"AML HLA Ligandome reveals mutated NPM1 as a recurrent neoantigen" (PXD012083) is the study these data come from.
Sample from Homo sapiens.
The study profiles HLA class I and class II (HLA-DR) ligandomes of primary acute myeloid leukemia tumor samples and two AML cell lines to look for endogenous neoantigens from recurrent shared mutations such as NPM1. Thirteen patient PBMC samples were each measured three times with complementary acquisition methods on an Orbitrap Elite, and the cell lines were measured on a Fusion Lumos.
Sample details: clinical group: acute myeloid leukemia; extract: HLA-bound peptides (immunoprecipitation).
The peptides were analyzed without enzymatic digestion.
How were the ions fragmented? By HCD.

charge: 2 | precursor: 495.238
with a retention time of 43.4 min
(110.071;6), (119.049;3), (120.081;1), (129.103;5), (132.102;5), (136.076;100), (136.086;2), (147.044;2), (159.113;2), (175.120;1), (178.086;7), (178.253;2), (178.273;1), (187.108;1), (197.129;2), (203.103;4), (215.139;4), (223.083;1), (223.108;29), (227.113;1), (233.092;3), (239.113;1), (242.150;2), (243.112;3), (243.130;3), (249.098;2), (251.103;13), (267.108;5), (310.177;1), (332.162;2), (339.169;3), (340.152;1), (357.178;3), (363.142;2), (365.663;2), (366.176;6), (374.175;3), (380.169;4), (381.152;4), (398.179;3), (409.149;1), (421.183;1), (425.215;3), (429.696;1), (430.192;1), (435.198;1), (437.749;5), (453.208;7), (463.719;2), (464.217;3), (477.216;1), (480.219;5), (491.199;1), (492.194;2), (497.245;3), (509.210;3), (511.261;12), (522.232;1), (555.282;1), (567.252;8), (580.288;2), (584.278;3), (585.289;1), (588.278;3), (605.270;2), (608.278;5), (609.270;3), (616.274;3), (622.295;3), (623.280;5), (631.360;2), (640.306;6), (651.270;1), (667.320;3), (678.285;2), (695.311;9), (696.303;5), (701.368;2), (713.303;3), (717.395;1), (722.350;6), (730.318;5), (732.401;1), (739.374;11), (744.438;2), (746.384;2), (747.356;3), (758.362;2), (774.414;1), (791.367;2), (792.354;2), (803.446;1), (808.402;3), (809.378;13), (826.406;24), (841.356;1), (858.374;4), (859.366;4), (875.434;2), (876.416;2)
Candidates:
1) YSVEHNQL	very high
Mods: none; Molecular formula: C43H64N12O15; Monoisotopic mass: 988.4614 Da; Explained intensity: 67%
Fragment matches: {"132.102": "y1", "511.261": "y4", "640.306": "y5", "739.374": "y6", "826.406": "y7", "251.103": "b2", "616.274": "b5", "730.318": "b6", "365.663": "b6 2+", "858.374": "b7", "429.696": "b7 2+", "242.150": "y2-H2O", "357.178": "y3-NH3", "622.295": "y5-H2O", "623.280": "y5-NH3", "722.350": "y6-NH3", "808.402": "y7-H2O", "809.378": "y7-NH3", "233.092": "b2-H2O", "332.162": "b3-H2O", "841.356": "b7-NH3", "421.183": "b7-NH3 2+", "223.108": "a2", "588.278": "a5", "159.113": "SV-CO internal", "187.108": "SV internal", "239.113": "EH-CO internal", "243.112": "NQ internal", "249.098": "EH-H2O internal", "267.108": "EH internal", "363.142": "EHN-H2O internal", "366.176": "VEH internal", "380.169": "HNQ internal", "381.152": "EHN internal", "453.208": "SVEH internal", "480.219": "VEHN internal", "509.210": "EHNQ internal", "110.071": "H immonium", "136.076": "Y immonium"}